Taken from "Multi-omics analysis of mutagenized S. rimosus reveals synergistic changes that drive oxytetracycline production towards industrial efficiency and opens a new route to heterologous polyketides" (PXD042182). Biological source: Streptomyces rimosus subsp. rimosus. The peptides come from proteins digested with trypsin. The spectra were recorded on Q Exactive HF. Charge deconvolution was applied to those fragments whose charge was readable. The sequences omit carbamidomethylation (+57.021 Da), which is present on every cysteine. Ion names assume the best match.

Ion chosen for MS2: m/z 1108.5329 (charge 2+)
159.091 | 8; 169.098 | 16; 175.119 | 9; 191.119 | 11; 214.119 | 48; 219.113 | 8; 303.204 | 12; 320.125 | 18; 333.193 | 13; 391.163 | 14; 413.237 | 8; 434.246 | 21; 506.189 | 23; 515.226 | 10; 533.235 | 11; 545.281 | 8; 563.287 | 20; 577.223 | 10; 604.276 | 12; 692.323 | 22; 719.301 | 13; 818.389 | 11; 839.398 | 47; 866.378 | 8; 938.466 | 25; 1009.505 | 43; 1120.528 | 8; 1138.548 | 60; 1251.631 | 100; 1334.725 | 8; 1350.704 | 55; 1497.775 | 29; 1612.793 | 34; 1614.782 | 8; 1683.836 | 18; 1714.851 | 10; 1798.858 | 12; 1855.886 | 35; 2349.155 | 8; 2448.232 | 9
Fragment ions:
303.204 → y_3
434.246 → y_4
563.287 → y_5
692.323 → y_6
839.398 → y_7
938.466 → y_8
1009.505 → y_9
1138.548 → y_10
1251.631 → y_11
1350.704 → y_12
1497.775 → y_13
1612.793 → y_14
1683.836 → y_15
1798.858 → y_16
1855.886 → y_17
214.119 → b_3
533.235 → b_6
604.276 → b_7
719.301 → b_8
866.378 → b_9
545.281 → y_5-H2O
1120.528 → y_10-H2O
515.226 → b_6-H2O
191.119 → internal AF-CO
219.113 → internal AF
320.125 → internal FGD
391.163 → internal AFGD
Peptide: AAAFGDADFVIEAVFEEMGVK - almost certain
Mods: none
Calculated monoisotopic mass: 2215.0507 Da
Cleavages seen: 16 of 20
Taxon: Streptomyces rimosus
Precursor neutral mass: 2215.051 Da